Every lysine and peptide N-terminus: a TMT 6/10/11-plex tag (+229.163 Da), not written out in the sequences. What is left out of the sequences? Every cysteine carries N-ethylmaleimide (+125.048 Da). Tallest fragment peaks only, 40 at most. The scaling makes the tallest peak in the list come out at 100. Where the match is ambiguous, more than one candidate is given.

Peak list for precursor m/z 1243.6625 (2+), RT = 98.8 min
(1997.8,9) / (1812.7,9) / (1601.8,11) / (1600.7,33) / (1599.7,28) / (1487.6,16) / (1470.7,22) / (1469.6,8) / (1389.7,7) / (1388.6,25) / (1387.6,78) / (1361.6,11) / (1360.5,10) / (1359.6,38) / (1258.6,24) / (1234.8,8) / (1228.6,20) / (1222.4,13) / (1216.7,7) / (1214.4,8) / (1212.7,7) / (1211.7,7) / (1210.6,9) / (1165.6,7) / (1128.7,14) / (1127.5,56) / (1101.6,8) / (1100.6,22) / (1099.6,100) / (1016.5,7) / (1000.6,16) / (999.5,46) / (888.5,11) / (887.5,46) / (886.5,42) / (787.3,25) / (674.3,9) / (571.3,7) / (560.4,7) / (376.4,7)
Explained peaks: 560.4 -> y3; 674.3 -> y4; 887.5 -> y6; 1099.6 -> y8; 1228.6 -> y9; 1359.6 -> y10; 1487.6 -> y11; 1600.7 -> y12; 571.3 -> b2; 787.3 -> b4; 886.5 -> b5; 999.5 -> b6; 1127.5 -> b7; 1258.6 -> b8; 1387.6 -> b9; 1599.7 -> b11; 1812.7 -> b13; 1997.8 -> b15; 1210.6 -> y9-18; 1469.6 -> y11-18; 1470.7 -> y11-17; 1234.8 -> prec-18^2+; 888.5 -> y6 13C; 1000.6 -> b6 13C; 1100.6 -> y8 13C; 1128.7 -> b7 13C; 1360.5 -> y10 13C; 1388.6 -> b9 13C; 1601.8 -> y12 13C
Candidates, best first:
1) ICSEVLQMEPDNVNALK [0.99]
Modified residues: only the fixed ones
Monoisotopic mass: 2485.2962 Da
Error: +5.7 ppm
Protein match: DnaJ homolog subfamily C member 3 (Dnajc3, Q91YW3)
Location: 328-344
Organism: Mus musculus
Measured neutral mass: 2485.310 Da

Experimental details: The sample is from Mus musculus. Tissue homogenized with TCEP and iodoacetamide or NEM alkylation, LysC/trypsin digestion, C18 SPE; nanoLC C18 180 min gradient, data-dependent MS/MS on Orbitrap (Fusion/Velos), some experiments with TMT SPS-MS3 quantitation. Protease used: trypsin. Tandem mass spectra were obtained on LTQ Orbitrap Velos by means of CID fragmentation. Fragment m/z values are accurate only to about 0.5.